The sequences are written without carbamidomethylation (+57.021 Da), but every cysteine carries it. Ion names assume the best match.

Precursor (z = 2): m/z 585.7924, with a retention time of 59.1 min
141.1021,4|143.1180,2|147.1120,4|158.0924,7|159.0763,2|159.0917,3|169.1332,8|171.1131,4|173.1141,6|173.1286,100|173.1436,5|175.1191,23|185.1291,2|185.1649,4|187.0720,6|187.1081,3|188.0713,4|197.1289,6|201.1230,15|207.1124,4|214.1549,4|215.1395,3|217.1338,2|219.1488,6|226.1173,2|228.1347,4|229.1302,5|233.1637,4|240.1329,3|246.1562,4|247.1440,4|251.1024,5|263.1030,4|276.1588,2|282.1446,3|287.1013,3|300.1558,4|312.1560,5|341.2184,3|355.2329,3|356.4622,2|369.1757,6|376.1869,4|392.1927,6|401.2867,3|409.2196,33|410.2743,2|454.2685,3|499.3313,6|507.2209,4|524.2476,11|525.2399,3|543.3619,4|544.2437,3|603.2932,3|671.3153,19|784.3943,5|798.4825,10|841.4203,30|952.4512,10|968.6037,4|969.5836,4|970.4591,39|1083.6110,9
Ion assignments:
mz,ion
143.1180,int GL-CO
158.0924,y1-NH3
159.0763,int EG-CO
171.1131,int GL
173.1286,a2
175.1191,y1
187.0720,int EG
201.1230,b2
229.1302,y2-NH3
246.1562,y2
263.1030,int FD
282.1446,int IEG-H2O
300.1558,int IEG
312.1560,b3-H2O
369.1757,b4-H2O
376.1869,int LFD
392.1927,y3-NH3
409.2196,y3
507.2209,y4-NH3
524.2476,y4
671.3153,y5
784.3943,y6
841.4203,y7
952.4512,y8-H2O
970.4591,y8
Ranked matches: {"SIEGLFDYAR": 0.99}
Modified residues: none
Molecular formula: C53H79N13O17
Precursor mass error: -1.2 ppm
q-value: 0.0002
Neutral mass: 1169.570 Da
Residues the ladder does not order: S1-I2

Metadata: The analysed material came from Madurella mycetomatis. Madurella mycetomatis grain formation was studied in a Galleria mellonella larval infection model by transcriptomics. Protease for the digest: trypsin. The instrument in this experiment was Q Exactive; ions were fragmented by HCD.